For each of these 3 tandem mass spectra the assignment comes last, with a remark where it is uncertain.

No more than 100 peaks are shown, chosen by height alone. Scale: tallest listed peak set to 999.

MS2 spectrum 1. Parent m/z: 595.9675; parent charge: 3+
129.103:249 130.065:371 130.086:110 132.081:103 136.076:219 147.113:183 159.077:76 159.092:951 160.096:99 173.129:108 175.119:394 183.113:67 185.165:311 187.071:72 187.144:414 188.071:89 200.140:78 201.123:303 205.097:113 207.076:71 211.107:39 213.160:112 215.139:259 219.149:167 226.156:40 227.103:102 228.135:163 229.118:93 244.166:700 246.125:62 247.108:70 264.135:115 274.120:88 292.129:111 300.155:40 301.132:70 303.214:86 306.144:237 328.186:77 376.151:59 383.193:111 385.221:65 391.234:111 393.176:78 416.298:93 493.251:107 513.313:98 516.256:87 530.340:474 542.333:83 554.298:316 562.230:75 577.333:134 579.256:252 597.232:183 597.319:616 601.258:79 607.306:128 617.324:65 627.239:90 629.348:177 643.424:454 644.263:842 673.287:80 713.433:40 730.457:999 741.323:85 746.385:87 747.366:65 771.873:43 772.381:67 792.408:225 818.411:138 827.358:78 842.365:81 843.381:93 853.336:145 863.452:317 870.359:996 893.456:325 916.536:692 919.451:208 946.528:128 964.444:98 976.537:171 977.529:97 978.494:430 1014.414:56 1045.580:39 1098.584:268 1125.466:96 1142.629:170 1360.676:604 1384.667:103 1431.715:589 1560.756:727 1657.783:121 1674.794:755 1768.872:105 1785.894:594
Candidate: (carb)-AEREDPEWSLNIKR
Assignment confidence: favoured, 75%
Fragment assignments: 159.092 is Imm-W, 160.096 is Imm-W 13C, 175.119 is y1, 200.140 is y3-NH3^2, 303.214 is y2, 416.298 is y3, 513.313 is y4-NH3, 530.340 is y4, 627.239 is b5-NH3, 643.424 is y5, 644.263 is b5, 713.433 is y6-NH3, 730.457 is y6, 741.323 is b6, 842.365 is a7, 853.336 is b7-NH3, 870.359 is b7, 916.536 is y7, 1045.580 is y8, 1125.466 is b9-H2O, 1142.629 is y9, 1785.894 is prec

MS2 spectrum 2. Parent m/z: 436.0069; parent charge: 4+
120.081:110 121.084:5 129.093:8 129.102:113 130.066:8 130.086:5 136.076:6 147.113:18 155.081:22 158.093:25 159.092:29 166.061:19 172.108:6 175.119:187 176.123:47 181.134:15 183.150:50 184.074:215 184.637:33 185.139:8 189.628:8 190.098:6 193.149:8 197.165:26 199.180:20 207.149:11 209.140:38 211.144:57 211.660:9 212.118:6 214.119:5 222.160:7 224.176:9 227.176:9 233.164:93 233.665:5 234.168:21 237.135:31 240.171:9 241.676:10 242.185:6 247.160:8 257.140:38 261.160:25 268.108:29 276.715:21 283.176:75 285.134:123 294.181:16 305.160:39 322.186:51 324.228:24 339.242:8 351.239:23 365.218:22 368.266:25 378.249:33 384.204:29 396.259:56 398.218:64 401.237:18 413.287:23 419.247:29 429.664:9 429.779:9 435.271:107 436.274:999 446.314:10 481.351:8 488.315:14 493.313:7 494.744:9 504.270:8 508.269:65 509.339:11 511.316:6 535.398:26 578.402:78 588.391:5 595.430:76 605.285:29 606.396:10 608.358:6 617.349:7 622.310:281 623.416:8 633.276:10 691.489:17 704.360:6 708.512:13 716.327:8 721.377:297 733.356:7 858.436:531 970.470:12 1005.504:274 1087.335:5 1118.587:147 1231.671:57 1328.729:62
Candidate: (carb)-KKLPLIFHVNWFR
Assignment confidence: probable, 90%
Fragment assignments: 120.081 is Imm-F, 121.084 is Imm-F 13C, 158.093 is y1-NH3, 159.092 is Imm-W, 172.108 is b1, 175.119 is y1, 176.123 is y1 13C, 183.150 is int. LP-CO, 199.180 is int. LI-CO, 207.149 is b3^2, 209.140 is int. HV-CO, 211.144 is int. LP, 214.119 is int. VN, 227.176 is int. LI, 233.164 is int. IF-CO, 234.168 is int. IF-CO 13C, 237.135 is int. HV, 242.185 is int. KL, 247.160 is b4-NH3^2, 257.140 is int. FH-CO, 261.160 is int. IF, 283.176 is b2-NH3, 285.134 is int. FH, 305.160 is y2-NH3, 322.186 is y2, 324.228 is int. LPL, 384.204 is int. FHV, 396.259 is b3-NH3, 398.218 is int. IFH, 413.287 is b3, 493.313 is b4-NH3, 494.744 is y7-NH3^2, 508.269 is y3, 595.430 is a5, 605.285 is y4-NH3, 606.396 is b5-NH3, 608.358 is int. PLIFH, 622.310 is y4, 623.416 is b5, 704.360 is y5-NH3, 721.377 is y5, 858.436 is y6, 1005.504 is y7, 1118.587 is y8, 1231.671 is y9, 1328.729 is y10

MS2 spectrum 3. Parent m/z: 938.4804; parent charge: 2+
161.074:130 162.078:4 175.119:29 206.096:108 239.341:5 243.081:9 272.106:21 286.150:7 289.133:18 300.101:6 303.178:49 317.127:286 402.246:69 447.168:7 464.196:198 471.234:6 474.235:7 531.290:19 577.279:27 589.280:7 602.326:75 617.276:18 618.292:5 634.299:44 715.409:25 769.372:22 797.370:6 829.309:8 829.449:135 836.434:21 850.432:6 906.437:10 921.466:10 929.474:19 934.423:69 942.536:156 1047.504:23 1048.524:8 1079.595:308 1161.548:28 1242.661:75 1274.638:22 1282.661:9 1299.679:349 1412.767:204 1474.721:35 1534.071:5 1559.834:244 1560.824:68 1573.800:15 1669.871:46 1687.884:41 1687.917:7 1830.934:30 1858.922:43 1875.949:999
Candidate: (cam)-MQFLGYHLNIAEVGAR
Assignment confidence: favoured, 80%
Alternatives: M(cam)QFLGYHLNIAEVGAR (outside chance, 5%)
Fragment assignments for the first candidate: 161.074 is a1, 162.078 is a1 13C, 175.119 is y1, 286.150 is y3-NH3, 289.133 is a2, 300.101 is b2-NH3, 303.178 is y3, 317.127 is b2, 402.246 is y4, 447.168 is b3-NH3, 464.196 is b3, 471.234 is int. LGYH, 531.290 is y5, 577.279 is b4, 602.326 is y6, 617.276 is b5-NH3, 634.299 is b5, 715.409 is y7, 769.372 is a6, 797.370 is b6, 829.449 is y8, 929.474 is prec-H2O^2, 934.423 is b7, 942.536 is y9, 1047.504 is b8, 1079.595 is y10, 1161.548 is b9, 1242.661 is y11, 1274.638 is b10, 1282.661 is y12-NH3, 1299.679 is y12, 1412.767 is y13, 1474.721 is b12, 1559.834 is y14, 1560.824 is y14 13C, 1573.800 is b13, 1669.871 is y15-H2O, 1687.884 is y15, 1875.949 is prec

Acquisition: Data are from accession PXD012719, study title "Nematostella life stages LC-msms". The sample analysed here came from Nematostella vectensis. The proteins were cleaved with trypsin. The mass spectrometer was Q Exactive. Multiply charged fragments may be listed at their singly charged m/z, since the data were charge-deconvoluted.